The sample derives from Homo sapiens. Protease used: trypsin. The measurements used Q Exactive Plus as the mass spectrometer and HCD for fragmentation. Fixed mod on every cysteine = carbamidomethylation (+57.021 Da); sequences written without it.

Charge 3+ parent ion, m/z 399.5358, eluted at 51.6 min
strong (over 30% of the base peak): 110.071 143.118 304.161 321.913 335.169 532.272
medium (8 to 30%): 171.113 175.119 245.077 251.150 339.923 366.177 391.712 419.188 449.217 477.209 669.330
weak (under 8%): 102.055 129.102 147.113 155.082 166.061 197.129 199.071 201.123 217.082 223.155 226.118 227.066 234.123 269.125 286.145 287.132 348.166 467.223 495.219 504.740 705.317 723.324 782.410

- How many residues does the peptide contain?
  10 residues in total.

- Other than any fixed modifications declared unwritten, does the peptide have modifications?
  No reportable modification.

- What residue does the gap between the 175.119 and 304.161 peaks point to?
  The spacing of 129.042 matches glutamate (E), whose residue mass is 129.043.

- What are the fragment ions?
  immonium E: 102.055
immonium H: 110.071
a2: 143.118
b2: 171.113
y1: 175.119
int. ED-28: 217.082
int. LH-28: 223.155
int. ED-18: 227.066
int. ED: 245.077
int. LH: 251.150
y2-17: 287.132
y2: 304.161
y5^2: 335.169
int. DLH: 366.177
y6^2: 391.712
y3: 419.188
int. EDLH: 495.219
y8-18^2: 504.740
y4: 532.272
y5: 669.330
y6: 782.410

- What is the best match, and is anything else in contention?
  GLEDLHLDER (almost certain, 99%)

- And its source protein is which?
  Serine/threonine-protein kinase SMG1 (SMG1, Q96Q15), residues 2156 to 2165.

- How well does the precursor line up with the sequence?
  The m/z should be 399.5350 in theory, so the error is +1.9 ppm.